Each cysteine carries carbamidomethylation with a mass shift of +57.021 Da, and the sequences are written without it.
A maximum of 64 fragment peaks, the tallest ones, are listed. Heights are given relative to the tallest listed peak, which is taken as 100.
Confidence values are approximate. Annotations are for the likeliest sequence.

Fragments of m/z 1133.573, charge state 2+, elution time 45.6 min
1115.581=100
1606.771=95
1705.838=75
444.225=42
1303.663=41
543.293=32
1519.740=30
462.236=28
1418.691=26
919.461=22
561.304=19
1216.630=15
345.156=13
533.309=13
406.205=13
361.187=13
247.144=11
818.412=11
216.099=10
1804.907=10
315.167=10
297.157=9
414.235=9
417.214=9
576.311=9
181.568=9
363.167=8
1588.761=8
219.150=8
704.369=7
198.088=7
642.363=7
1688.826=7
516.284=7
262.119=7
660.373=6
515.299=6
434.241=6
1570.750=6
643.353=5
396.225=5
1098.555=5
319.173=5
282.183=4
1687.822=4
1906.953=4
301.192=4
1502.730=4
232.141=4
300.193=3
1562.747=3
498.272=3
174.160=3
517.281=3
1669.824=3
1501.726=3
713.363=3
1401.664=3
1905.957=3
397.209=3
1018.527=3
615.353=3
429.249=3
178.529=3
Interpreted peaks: 232.141 is y2 +GR | 319.173 is y3 +S | 406.205 is y4 +S | 576.311 is y5 +K(ac) | 704.369 is y6 +Q | 818.412 is y7 +N | 919.461 is y8 +T | 1018.527 is y9 +V | 1115.581 is y10 +P | 1216.630 is y11 +T | 1303.663 is y12 +S | 1418.691 is y13 +D | 1519.740 is y14 +T | 1606.771 is y15 +S | 1705.838 is y16 +V | 1804.907 is y17 +V | 1905.957 is y18 +T | 247.144 is b2 +VF | 361.187 is b3 +N | 462.236 is b4 +T | 561.304 is b5 +V | 660.373 is b6 +V | 1098.555 is y10-NH3 | 1401.664 is y13-NH3 | 1501.726 is y14-H2O | 1588.761 is y15-H2O | 1687.822 is y16-H2O | 1688.826 is y16-NH3 | 444.225 is b4-H2O | 543.293 is b5-H2O | 642.363 is b6-H2O | 643.353 is b6-NH3 | 219.150 is a2 | 434.241 is a4 | 533.309 is a5 | 198.088 is int. NT-H2O | 216.099 is int. NT | 262.119 is int. FN | 282.183 is int. TVV-H2O | 297.157 is int. NTV-H2O | 300.193 is int. TVV | 315.167 is int. NTV | 345.156 is int. FNT-H2O | 363.167 is int. FNT | 414.235 is int. NTVV | 1502.730 is y14-H2O isotope | 1906.953 is y18 isotope
Possible peptides:
#1 VFNTVVSTDSTPVTNQK(ac)SSGR - high
Elemental formula: C95H156N28O36; Explained intensity: 91%; Backbone bonds with an ion: 18 of 20; Protein match: Cysteine proteinase 1, mitochondrial (LAP3, Q01532); Location: 81-101; Organism: Saccharomyces cerevisiae

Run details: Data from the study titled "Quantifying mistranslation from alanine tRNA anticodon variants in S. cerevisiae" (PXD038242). Biological source: Saccharomyces cerevisiae. The sample: material: cells; medium: medium lacking leucine and uracil. The enzyme used for digestion was trypsin. Run on Orbitrap Eclipse, fragmented with HCD.